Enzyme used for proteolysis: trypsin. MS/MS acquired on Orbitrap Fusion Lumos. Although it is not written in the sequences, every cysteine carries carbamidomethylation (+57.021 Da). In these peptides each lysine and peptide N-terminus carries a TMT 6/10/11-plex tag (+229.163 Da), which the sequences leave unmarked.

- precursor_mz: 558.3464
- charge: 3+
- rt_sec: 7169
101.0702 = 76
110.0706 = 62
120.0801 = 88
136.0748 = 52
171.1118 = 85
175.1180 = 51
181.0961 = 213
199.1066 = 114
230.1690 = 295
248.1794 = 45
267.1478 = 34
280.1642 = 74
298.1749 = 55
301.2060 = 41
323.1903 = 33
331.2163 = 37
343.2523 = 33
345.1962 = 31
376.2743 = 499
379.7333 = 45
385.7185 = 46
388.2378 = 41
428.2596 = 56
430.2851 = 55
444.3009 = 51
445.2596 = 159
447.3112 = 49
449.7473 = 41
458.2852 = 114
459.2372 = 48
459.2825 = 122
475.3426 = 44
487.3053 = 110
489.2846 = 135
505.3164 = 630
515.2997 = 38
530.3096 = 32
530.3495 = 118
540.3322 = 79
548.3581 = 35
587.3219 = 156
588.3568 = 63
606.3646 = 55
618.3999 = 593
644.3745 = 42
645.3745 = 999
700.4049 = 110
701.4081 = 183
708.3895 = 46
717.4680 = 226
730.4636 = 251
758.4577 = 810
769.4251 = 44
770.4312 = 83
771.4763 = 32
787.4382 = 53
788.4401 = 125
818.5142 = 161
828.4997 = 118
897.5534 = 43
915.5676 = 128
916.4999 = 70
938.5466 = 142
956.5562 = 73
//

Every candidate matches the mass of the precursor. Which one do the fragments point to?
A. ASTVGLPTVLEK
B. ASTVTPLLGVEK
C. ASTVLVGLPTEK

(A)

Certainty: 99%
Explained peaks:
m/z 171.11: internal GL
m/z 181.10: internal PT-H2O
m/z 199.11: internal PT
m/z 230.17: whole tag
m/z 280.16: internal PTV-H2O
m/z 298.17: internal PTV
m/z 301.21: b1
m/z 376.27: y1
m/z 388.24: b2
m/z 458.29: y6(2+)
m/z 487.31: y2-H2O
m/z 489.28: b3
m/z 505.32: y2
m/z 588.36: b4
m/z 618.40: y3
m/z 645.37: b5
m/z 717.47: y4
m/z 730.46: a6
m/z 758.46: b6
m/z 818.51: y5
m/z 897.55: y6-H2O
m/z 915.57: y6
m/z 938.55: b8-H2O
m/z 956.56: b8